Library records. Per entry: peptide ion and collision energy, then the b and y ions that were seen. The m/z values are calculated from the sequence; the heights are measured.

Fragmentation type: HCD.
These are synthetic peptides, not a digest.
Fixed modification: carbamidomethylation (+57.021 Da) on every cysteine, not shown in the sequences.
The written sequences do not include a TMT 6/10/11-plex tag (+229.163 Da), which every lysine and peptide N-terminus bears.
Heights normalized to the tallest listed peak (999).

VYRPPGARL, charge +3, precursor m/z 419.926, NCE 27
```
- 132.10 | 40 y(1)
- 257.16 | 60 y(5)(2+)
- 305.69 | 450 y(6)(2+)
- 324.71 | 999 b(3)(2+)
- 329.24 | 210 b(1)
- 359.24 | 30 y(3)
- 373.23 | 30 b(4)(2+)
- 383.74 | 10 y(7)(2+)
- 416.26 | 140 y(4)
- 450.27 | 60 b(6)(2+)
- 465.27 | 80 y(8)(2+)
- 485.79 | 110 b(7)(2+)
- 492.30 | 130 b(2)
- 513.31 | 300 y(5)
- 610.37 | 370 y(6)
- 648.40 | 30 b(3)
```

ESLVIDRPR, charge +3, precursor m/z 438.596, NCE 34
```
- 175.12 | 320 y(1)
- 214.64 | 972 y(3)(2+)
- 272.17 | 320 y(2)
- 328.70 | 107 y(5)(2+)
- 359.21 | 160 b(1)
- 378.23 | 67 y(6)(2+)
- 428.27 | 186 y(3)
- 434.77 | 40 y(7)(2+)
- 446.24 | 679 b(2)
- 478.29 | 226 y(8)(2+)
- 521.81 | 107 b(7)(2+)
- 543.30 | 160 y(4)
- 559.33 | 999 b(3)
- 570.33 | 93 b(8)(2+)
- 656.38 | 133 y(5)
- 658.40 | 413 b(4)
- 755.45 | 40 y(6)
- 771.48 | 40 b(5)
- 886.51 | 160 b(6)
```

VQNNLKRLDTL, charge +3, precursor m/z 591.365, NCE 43
```
- 132.10 | 148 y(1)
- 233.15 | 222 y(2)
- 329.24 | 999 b(1)
- 457.30 | 727 b(2)
- 487.81 | 37 y(6)(2+)
- 544.36 | 62 y(7)(2+)
- 571.34 | 530 b(3)
- 578.37 | 395 b(6)(2+)
- 617.36 | 99 y(5)
- 656.42 | 148 b(7)(2+)
- 658.40 | 111 y(9)(2+)
- 685.38 | 468 b(4)
- 722.43 | 247 y(10)(2+)
- 770.47 | 74 b(9)(2+)
- 798.47 | 210 b(5)
- 974.62 | 37 y(6)
- 1087.70 | 25 y(7)
- 1315.79 | 37 y(9)
- 1443.85 | 62 y(10)
```

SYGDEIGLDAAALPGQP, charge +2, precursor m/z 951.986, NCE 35
```
- 116.07 | 50 y(1)
- 301.15 | 90 y(3)
- 317.20 | 60 b(1)
- 398.20 | 539 y(4)
- 480.27 | 60 b(2)
- 511.29 | 40 y(5)
- 537.29 | 60 b(3)
- 652.31 | 470 b(4)
- 781.36 | 699 b(5)
- 894.44 | 699 b(6)
- 951.46 | 649 b(7)
- 952.51 | 999 y(10)
- 1064.55 | 160 b(8)
- 1179.57 | 450 b(9)
- 1250.61 | 230 b(10)
- 1321.65 | 410 b(11)
- 1392.68 | 509 b(12)
- 1505.77 | 120 b(13)
```

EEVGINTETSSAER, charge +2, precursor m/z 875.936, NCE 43
```
- 175.12 | 839 y(1)
- 304.16 | 70 y(2)
- 359.21 | 749 b(1)
- 375.20 | 90 y(3)
- 462.23 | 90 y(4)
- 488.26 | 999 b(2)
- 549.26 | 100 y(5)
- 587.32 | 310 b(3)
- 632.31 | 30 y(12)(2+)
- 644.35 | 719 b(4)
- 650.31 | 240 y(6)
- 757.43 | 320 b(5)
- 779.35 | 50 y(7)
- 871.47 | 170 b(6)
- 880.40 | 60 y(8)
- 972.52 | 50 b(7)
- 994.44 | 70 y(9)
- 1101.56 | 40 b(8)
- 1107.53 | 30 y(10)
- 1164.55 | 100 y(11)
- 1263.62 | 80 y(12)
- 1392.66 | 60 y(13)
```

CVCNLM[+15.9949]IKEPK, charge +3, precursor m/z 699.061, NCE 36
```
- 376.28 | 160 y(1)
- 390.20 | 330 b(1)
- 473.33 | 999 y(2)
- 480.32 | 160 y(4)(2+)
- 489.27 | 190 b(2)
- 536.86 | 150 y(5)(2+)
- 602.37 | 160 y(3)
- 610.38 | 40 y(6)(2+)
- 649.30 | 120 b(3)
- 747.41 | 60 b(8)(2+)
- 763.34 | 290 b(4)
- 803.96 | 60 y(9)(2+)
- 811.93 | 130 b(9)(2+)
- 853.49 | 50 y(10)(2+)
- 860.45 | 20 b(10)(2+)
- 876.43 | 220 b(5)
- 1023.46 | 60 b(6)
- 1136.55 | 20 b(7)
- 1719.90 | 50 b(10)
```

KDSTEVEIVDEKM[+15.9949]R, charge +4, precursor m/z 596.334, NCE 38
```
- 175.12 | 250 y(1)
- 294.22 | 71 b(1)(2+)
- 351.73 | 749 b(2)(2+)
- 395.25 | 71 b(3)(2+)
- 404.73 | 143 y(4)(2+)
- 445.77 | 71 b(4)(2+)
- 510.29 | 571 b(5)(2+)
- 559.83 | 392 b(6)(2+)
- 624.35 | 999 b(7)(2+)
- 680.89 | 285 b(8)(2+)
- 687.73 | 71 b(12)(3+)
- 730.42 | 71 b(9)(2+)
- 736.74 | 36 b(13)(3+)
- 787.94 | 250 b(10)(2+)
- 852.46 | 36 b(11)(2+)
```

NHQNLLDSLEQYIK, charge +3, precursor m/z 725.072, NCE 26
```
- 362.19 | 178 b(4)(2+)
- 376.28 | 714 y(1)
- 390.74 | 36 y(4)(2+)
- 418.73 | 464 b(5)(2+)
- 475.27 | 214 b(6)(2+)
- 481.27 | 36 b(2)
- 489.36 | 856 y(2)
- 532.79 | 571 b(7)(2+)
- 576.30 | 642 b(8)(2+)
- 609.33 | 71 b(3)
- 632.85 | 178 b(9)(2+)
- 652.42 | 714 y(3)
- 697.37 | 928 b(10)(2+)
- 723.37 | 36 b(4)
- 725.92 | 36 y(10)(2+)
- 761.40 | 999 b(11)(2+)
- 780.48 | 535 y(4)
- 836.46 | 71 b(5)
- 842.93 | 535 b(12)(2+)
- 899.47 | 107 b(13)(2+)
- 909.52 | 500 y(5)
- 949.54 | 107 b(6)
- 1022.61 | 71 y(6)
- 1064.57 | 107 b(7)
- 1109.64 | 71 y(7)
- 1151.60 | 36 b(8)
- 1224.67 | 143 y(8)
- 1264.68 | 71 b(9)
- 1337.75 | 36 y(9)
- 1393.73 | 107 b(10)
```